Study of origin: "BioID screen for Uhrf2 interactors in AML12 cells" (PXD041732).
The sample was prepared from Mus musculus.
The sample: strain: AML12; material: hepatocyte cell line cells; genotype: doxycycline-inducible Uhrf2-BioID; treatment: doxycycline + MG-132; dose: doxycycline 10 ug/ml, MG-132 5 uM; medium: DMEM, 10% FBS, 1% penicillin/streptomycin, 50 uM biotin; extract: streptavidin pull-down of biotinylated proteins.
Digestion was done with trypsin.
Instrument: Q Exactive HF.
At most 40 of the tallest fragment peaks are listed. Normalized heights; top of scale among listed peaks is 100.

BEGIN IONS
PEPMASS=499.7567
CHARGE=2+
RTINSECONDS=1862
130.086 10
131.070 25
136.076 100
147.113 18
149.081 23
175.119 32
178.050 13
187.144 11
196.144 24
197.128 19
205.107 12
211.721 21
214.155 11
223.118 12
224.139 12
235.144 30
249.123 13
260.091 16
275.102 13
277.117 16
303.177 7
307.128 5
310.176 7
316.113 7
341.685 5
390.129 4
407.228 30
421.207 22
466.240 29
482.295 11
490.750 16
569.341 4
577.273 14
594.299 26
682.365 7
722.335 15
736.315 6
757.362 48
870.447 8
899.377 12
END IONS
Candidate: QLYQYQR (99%)
Molecular formula: C45H67N13O13
Calculated mass: 997.4981 Da
Mass error: +0.7 ppm
Matched intensity: 42%
Cleavages seen: 6 of 6
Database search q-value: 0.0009
Neutral mass: 997.499 Da
Peaks accounted for: [(136.076, "imm. Y"), (175.119, "y1+"), (214.155, "a2+"), (224.139, "b2-H2O+"), (303.177, "y2+"), (466.240, "y3+"), (490.750, "prec-H2O++"), (577.273, "y4-NH3+"), (594.299, "y4+"), (757.362, "y5+"), (870.447, "y6+")]